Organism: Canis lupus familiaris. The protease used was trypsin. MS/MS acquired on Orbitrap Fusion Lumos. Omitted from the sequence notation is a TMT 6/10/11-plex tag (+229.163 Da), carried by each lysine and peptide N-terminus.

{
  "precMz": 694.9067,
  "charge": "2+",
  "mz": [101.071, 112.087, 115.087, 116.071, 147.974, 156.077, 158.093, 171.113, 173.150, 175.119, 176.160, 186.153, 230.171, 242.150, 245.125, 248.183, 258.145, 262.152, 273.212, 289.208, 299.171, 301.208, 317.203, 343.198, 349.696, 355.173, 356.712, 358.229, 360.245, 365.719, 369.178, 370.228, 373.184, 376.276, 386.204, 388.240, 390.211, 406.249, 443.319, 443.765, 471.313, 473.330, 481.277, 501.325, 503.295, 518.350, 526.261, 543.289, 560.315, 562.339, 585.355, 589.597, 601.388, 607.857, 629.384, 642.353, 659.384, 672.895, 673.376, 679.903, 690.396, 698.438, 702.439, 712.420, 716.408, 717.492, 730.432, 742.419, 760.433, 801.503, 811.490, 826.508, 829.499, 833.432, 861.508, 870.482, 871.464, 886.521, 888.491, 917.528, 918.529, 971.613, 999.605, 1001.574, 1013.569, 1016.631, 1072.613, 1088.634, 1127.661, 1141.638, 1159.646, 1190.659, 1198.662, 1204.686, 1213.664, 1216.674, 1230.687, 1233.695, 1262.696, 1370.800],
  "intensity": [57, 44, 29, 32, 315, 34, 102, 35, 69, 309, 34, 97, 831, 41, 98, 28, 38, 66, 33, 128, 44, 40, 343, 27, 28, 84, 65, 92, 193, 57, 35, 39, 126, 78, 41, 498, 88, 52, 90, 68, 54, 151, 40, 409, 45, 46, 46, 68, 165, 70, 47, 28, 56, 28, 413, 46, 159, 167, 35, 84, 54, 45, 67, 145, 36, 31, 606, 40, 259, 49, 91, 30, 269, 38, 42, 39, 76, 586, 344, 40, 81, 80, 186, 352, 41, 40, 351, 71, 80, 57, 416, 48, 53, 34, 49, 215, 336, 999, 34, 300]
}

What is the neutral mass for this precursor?
Result 1387.799 Da; calc: (m/z − 1.00728) × 2.

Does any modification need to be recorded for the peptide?
Modifications to report: none.

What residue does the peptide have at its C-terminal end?
Arginine, R.

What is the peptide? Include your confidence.
1. SAIQTVGLQSR - 99%

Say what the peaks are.
Q immonium 101.071 | R-NH3 immonium 112.087 | y1-NH3 158.093 | int GL 171.113 | y1 175.119 | whole tag 230.171 | int IQ 242.150 | y2-NH3 245.125 | int TVG 258.145 | y2 262.152 | a1 289.208 | int GLQ 299.171 | b1 317.203 | int IQT 343.198 | a2 360.245 | b2-H2O 370.228 | y3-NH3 373.184 | int QTVG 386.204 | b2 388.240 | y3 390.211 | a3 473.330 | b3 501.325 | y4 503.295 | y5-NH3 543.289 | y5 560.315 | a4 601.388 | b4 629.384 | y6-NH3 642.353 | y6 659.384 | a5 702.439 | b5-H2O 712.420 | b5 730.432 | y7-H2O 742.419 | y7 760.433 | a6 801.503 | b6-H2O 811.490 | b6 829.499 | y8-H2O 870.482 | y8-NH3 871.464 | b7 886.521 | y8 888.491 | a8 971.613 | b8 999.605 | y9 1001.574 | y10 1072.613 | b9 1127.661

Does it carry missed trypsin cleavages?
No site was missed.

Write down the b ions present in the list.
b1, b2, b3, b4, b5, b6, b7, b8 and b9.

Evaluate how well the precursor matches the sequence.
The mass error is +0.2 ppm, as the calculated m/z is 694.9066.

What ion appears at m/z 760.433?
m/z 760.433 represents y7, namely the last 7 residues (TVGLQSR), charge 1+.